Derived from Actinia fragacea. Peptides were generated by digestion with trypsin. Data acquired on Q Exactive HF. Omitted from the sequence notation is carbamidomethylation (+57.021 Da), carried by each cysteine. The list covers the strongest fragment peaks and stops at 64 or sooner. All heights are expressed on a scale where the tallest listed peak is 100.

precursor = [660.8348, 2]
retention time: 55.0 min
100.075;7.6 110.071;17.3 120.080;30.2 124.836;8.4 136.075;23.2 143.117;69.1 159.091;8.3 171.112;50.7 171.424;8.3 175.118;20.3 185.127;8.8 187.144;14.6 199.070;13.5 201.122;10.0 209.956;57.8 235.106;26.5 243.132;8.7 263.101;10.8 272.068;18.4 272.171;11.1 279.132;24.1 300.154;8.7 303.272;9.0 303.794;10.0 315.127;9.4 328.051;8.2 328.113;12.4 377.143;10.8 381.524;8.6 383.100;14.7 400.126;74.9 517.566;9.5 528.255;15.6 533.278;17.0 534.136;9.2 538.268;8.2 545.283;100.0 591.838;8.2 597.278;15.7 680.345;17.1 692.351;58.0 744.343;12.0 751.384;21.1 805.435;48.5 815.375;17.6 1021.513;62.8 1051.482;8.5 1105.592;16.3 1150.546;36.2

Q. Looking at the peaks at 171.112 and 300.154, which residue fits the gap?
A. They sit 129.042 apart, and that matches glutamate (E) (residue mass 129.043).

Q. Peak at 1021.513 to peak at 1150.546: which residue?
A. The distance between the peaks is 129.033, which fits the residue mass of glutamate (E), 129.043.

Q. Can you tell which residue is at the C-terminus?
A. The residue is arginine (R).

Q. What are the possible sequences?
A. AVESELFPCLR
Reliability: very high

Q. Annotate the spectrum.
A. 175.118 y1; 545.283 y4; 692.351 y5; 805.435 y6; 1021.513 y8; 1150.546 y9; 171.112 b2; 300.154 b3; 528.255 y4-NH3; 143.117 a2; 243.132 int(EL); 120.080 imm. F

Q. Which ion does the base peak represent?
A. At m/z 545.283 the ion is y4, which denotes the last 4 residues (PCLR), charge 1+.